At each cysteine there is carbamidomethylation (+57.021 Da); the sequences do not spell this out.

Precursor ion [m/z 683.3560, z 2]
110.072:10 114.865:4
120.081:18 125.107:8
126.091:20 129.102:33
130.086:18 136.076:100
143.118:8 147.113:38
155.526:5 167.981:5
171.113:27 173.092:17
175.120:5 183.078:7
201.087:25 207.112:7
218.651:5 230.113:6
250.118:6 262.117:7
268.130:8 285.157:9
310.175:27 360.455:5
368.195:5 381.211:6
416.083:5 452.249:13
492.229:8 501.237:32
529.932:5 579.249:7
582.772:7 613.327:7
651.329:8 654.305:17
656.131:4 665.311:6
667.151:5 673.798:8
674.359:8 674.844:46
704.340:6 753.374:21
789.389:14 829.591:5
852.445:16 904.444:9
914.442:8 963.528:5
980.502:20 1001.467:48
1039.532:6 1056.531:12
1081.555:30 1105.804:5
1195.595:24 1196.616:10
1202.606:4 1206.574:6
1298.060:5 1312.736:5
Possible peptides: {"[+42.0106]-KNTQVVSDAAYK": "firm"}
PTMs: acetylation on the N-terminus | Precursor error: +2.8 ppm | Matched intensity: 58% | Backbone bonds with an ion: 10 of 11 | Organism: Homo sapiens | Order taken from the database: S7-D8
Ions assigned: 129.102 [y1-H2O]; 130.086 [y1-NH3]; 136.076 [imm(Y)]; 143.118 [a1]; 147.113 [y1]; 171.113 [b1]; 230.113 [TQ internal]; 268.130 [b2-NH3]; 285.157 [b2]; 310.175 [y2]; 368.195 [b3-H2O]; 381.211 [y3]; 452.249 [y4]; 613.327 [b5]; 654.305 [y6]; 674.359 [prec-H2O^2]; 674.844 [prec-NH3^2]; 753.374 [y7]; 852.445 [y8]; 914.442 [b8]; 980.502 [y9]; 1056.531 [b10]; 1081.555 [y10]; 1195.595 [y11]

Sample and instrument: The origin of the sample is Homo sapiens. Digested with trypsin. Fragmentation was carried out by HCD.